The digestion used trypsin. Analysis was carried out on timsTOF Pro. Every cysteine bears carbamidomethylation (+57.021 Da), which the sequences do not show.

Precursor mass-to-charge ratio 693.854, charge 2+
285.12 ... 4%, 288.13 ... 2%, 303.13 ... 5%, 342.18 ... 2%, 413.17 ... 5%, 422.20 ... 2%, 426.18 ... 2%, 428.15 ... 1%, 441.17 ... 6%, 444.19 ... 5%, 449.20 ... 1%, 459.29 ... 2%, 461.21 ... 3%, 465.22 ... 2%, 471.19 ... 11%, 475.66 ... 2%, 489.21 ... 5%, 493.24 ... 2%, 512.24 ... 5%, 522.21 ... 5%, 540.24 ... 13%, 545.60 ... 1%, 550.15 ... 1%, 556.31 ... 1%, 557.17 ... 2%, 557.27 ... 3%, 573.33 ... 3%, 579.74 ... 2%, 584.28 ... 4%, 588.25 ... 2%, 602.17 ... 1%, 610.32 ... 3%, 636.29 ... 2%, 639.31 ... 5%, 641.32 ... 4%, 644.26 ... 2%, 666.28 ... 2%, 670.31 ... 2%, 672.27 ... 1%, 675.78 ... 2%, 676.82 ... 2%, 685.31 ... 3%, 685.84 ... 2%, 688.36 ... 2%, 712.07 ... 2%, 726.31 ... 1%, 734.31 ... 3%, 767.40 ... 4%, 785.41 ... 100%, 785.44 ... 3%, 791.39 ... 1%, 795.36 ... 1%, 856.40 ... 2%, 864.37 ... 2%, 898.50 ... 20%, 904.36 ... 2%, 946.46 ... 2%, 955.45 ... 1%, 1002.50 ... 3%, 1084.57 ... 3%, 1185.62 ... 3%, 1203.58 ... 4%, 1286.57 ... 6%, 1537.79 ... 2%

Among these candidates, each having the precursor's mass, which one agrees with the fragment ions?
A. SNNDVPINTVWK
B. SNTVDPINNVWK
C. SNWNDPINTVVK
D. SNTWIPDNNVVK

SNTWIPDNNVVK, option D. Ion types: b and y; matched: 2 for A, 4 for B, 1 for C and 9 for D.

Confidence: 99%
Assigned peaks: b(3)-H2O at 285.12, internal TW at 288.13, b(3) at 303.13, internal PDNN at 441.17, y(4) at 459.29, a(4) at 461.21, b(4)-H2O at 471.19, b(4) at 489.21, internal PDNNV at 540.24, y(5)-NH3 at 556.31, y(5) at 573.33, b(5)-H2O at 584.28, internal PDNNVV at 639.31, y(11)-H2O²⁺ at 641.32, y(6) at 688.36, y(7)-H2O at 767.40, y(7) at 785.41, y(8) at 898.50, y(9) at 1084.57, y(10) at 1185.62